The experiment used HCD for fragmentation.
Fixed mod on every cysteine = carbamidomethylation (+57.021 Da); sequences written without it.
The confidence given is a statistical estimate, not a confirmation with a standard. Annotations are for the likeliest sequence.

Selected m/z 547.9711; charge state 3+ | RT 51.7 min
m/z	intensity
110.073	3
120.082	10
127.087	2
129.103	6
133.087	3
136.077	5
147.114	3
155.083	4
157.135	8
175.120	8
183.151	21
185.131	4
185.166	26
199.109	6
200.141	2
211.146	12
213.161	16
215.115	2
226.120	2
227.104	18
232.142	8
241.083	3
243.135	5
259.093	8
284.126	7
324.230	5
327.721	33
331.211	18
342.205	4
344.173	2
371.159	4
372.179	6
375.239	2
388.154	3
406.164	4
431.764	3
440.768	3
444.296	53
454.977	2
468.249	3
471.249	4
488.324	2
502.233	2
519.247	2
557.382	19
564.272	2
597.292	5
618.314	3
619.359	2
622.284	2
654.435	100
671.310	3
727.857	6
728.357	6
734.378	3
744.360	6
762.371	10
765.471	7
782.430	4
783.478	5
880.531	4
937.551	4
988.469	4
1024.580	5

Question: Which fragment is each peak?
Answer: y1 175.120, y2 232.142, y3 331.211, y4 444.296, y5 557.382, y6 654.435, y6^2 327.721, y7 783.478, y8 880.531, y8^2 440.768, y9 937.551, y10 1024.580, b2 213.161, b3 342.205, b4 471.249, b5 618.314, b7 762.371, b9 988.469, y2-NH3 215.115, y7-H2O 765.471, y8-H2O^2 431.764, b7-H2O 744.360, a2 185.166, a7 734.378, int. GP-CO 127.087, int. GP 155.083, int. PI-CO 183.151, int. PE-CO 199.109, int. PI 211.146, int. PE 227.104, int. EE-H2O 241.083, int. LE 243.135, int. EE 259.093, int. GPE 284.126, int. PIL 324.230, int. SGPE 371.159, int. LEE 372.179, int. EEF-H2O 388.154, int. EEF 406.164, int. LEEF 519.247, imm F 120.082

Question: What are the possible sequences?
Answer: VLEEFSGPEPILVGR, probability 0.99

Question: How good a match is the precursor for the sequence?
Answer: Calculated m/z 547.9664 implies an error of +8.6 ppm.